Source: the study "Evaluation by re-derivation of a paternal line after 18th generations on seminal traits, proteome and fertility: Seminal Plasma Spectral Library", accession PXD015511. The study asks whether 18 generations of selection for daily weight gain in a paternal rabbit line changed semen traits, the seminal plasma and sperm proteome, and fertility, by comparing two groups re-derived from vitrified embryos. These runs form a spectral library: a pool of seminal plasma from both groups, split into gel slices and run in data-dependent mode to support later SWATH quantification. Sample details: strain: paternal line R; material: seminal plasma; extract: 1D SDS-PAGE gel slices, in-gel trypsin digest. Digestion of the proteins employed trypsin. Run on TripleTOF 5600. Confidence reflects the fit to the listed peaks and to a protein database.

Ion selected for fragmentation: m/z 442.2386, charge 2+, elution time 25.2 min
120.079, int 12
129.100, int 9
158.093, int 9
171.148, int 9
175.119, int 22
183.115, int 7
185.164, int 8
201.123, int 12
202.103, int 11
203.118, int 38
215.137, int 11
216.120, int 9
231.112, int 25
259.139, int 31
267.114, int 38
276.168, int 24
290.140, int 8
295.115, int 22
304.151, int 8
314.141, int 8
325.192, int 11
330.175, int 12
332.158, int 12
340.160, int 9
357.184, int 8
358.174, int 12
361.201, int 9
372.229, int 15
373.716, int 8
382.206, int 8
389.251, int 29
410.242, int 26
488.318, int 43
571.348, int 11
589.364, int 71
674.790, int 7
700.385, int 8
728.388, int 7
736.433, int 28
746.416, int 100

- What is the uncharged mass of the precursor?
  (m/z − 1.00728) × 2 = 882.463 Da.

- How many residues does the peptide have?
  7 residues long.

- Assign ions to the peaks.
  175.119 -> y1, 276.168 -> y2, 389.251 -> y3, 488.318 -> y4, 589.364 -> y5, 736.433 -> y6, 295.115 -> b2, 158.093 -> y1-NH3, 259.139 -> y2-NH3, 372.229 -> y3-NH3, 571.348 -> y5-H2O, 231.112 -> b2-CH4SO, 267.114 -> a2, 410.242 -> prec-CH4SO(2+), 201.123 -> internal TV, 215.137 -> internal LT, 120.079 -> F immonium

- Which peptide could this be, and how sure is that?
  * M[+15.9949]FTVLTR	99%

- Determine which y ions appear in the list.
  y1, y2, y3, y4, y5 and y6.

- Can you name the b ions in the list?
  b2.

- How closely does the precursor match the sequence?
  Calculated m/z 442.2389 implies an error of -0.8 ppm.

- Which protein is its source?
  Ectonucleoside triphosphate diphosphohydrolase 3 (ENTPD3, G1SZ11), residues 1 to 7.